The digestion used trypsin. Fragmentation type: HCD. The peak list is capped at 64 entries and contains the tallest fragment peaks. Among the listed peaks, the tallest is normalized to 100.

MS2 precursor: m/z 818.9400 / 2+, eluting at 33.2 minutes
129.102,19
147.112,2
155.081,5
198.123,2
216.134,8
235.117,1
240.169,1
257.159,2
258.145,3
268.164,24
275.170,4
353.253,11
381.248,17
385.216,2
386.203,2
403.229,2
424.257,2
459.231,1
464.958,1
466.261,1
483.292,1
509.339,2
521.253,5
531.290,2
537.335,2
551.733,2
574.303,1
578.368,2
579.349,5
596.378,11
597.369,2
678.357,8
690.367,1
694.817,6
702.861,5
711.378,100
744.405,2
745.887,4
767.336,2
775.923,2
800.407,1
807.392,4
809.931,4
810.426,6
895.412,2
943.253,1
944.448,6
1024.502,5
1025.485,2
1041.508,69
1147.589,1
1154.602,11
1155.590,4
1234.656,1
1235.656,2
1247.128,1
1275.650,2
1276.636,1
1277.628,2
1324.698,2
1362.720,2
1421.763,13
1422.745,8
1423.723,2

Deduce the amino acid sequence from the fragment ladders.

The precursor at m/z 818.9400, charge 2+, has a neutral mass of 1635.865 Da.

y-ion series, C-terminus onward, starting at 19.018 (water plus a proton):
y1 147.112: +128.094 = K
y2 275.170: +128.058 = Q
y3 403.229: +128.059 = Q
y4 531.290: +128.061 = Q
y5 678.357: +147.067 = F
y6 807.392: +129.035 = E
y7 944.448: +137.056 = H
y8 1041.508: +97.060 = P
y9 1154.602: +113.094 = L/I
y11 1324.698: +170.096 = a gap (could be A + V, or G + L/I, in either order)
y12 1421.763: +97.065 = P
Difference between MH+ and the last y ion: 215.11 = a gap (could be K + S, or N + T, or Q + S, in either order)

b-ion series, N-terminus onward, starting at 1.007 (a proton):
b2 216.134: +215.127 = a gap (could be K + S, in either order)
b 483.292: +267.158 = a gap that this step does not resolve
b 596.378: +113.086 = L/I
b 1234.656: +638.278 = a gap that this step does not resolve
b 1362.720: +128.064 = Q
(MH+ - H2O) less the final b ion: 256.14 = a gap (could be K + Q, in either order)

These singly charged ions give only part of the sequence: <gap 215.127>P<gap 170.096>LPHEFQQQK. Any L could be I.

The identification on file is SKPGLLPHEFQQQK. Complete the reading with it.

Gap 215.127 -> SK (215.127)
Gap 170.096 -> GL (170.106)
The peptide's calculated mass is 1635.873 Da.

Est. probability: 0.99
Peaks accounted for: 129.10 is y1-H2O; 147.11 is y1; 155.08 is int PG; 198.12 is b2-H2O; 216.13 is b2; 235.12 is int PH; 257.16 is y2-H2O; 258.15 is y2-NH3; 268.16 is int PGL; 275.17 is y2; 381.25 is int PGLL; 385.22 is y3-H2O; 386.20 is y3-NH3; 403.23 is y3; 466.26 is b5-NH3; 483.29 is b5; 521.25 is y8 2+; 531.29 is y4; 578.37 is b6-H2O; 579.35 is b6-NH3; 596.38 is b6; 678.36 is y5; 702.86 is y12-NH3 2+; 711.38 is y12 2+; 745.89 is b13 2+; 807.39 is y6; 809.93 is precursor-H2O 2+; 810.43 is precursor-NH3 2+; 944.45 is y7; 1041.51 is y8; 1154.60 is y9; 1234.66 is b11; 1235.66 is b11 iso1; 1324.70 is y11; 1362.72 is b12; 1421.76 is y12